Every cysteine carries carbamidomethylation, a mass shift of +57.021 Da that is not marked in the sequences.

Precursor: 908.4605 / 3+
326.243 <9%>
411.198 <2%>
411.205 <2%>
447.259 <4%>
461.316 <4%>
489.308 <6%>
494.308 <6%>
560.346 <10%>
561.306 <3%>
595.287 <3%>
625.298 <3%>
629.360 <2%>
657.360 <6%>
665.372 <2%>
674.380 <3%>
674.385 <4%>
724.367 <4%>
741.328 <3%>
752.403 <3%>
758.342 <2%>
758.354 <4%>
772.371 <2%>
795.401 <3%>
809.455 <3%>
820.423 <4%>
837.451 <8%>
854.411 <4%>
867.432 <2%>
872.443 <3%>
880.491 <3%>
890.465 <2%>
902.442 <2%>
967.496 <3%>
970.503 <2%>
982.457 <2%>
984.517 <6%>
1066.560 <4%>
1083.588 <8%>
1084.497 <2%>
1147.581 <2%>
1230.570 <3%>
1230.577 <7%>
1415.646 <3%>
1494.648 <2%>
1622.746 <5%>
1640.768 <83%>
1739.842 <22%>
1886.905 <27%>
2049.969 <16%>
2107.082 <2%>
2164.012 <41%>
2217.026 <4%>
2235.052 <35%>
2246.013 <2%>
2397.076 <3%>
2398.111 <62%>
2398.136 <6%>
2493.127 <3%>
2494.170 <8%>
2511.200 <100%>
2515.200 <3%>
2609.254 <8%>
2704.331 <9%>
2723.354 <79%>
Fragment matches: y4+ (494.31), y6+ (665.37), y7+ (752.40), y8+ (867.43), y9+ (982.46), y11+ (1230.58), y13+ (1415.65), y15+ (1640.77), y16+ (1739.84), y17+ (1886.91), y18+ (2049.97), y19+ (2164.01), y20+ (2235.05), y21+ (2398.11), y22+ (2511.20), b3+ (326.24), b4+ (489.31), b5+ (560.35), b6+ (674.39), b7+ (837.45), b8+ (984.52), b9+ (1083.59), y15-H2O+ (1622.75), y20-H2O+ (2217.03), y22-NH3+ (2494.17), b6-NH3+ (657.36), b7-NH3+ (820.42), b8-NH3+ (967.50), b9-NH3+ (1066.56), a4+ (461.32), a7+ (809.46), prec-H2O+++ (902.44), prec+ (2723.35), int PQGQ (411.20), int VIYA (447.26)
Top candidate: LVIYANYFVPQGQFTDDSGNPHIK (99%)
Chemical formula: C126H183N31O37
Backbone bonds with an ion: 15 of 23
From protein: DUF4843 domain-containing protein (D1632_03605, A0A3M7LHJ0)
Organism: Chryseobacterium nematophagum

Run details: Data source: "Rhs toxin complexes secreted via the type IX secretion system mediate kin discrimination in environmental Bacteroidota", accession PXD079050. The specimen is from Chryseobacterium nematophagum. Overnight culture supernatants were filtered and proteins precipitated with TCA, then digested with trypsin by FASP. Peptides were run by nanoLC on a C18 Aurora column coupled to a timsTOF HT in DDA-PASEF mode. Digestion protease: trypsin. The measurements were made on timsTOF HT.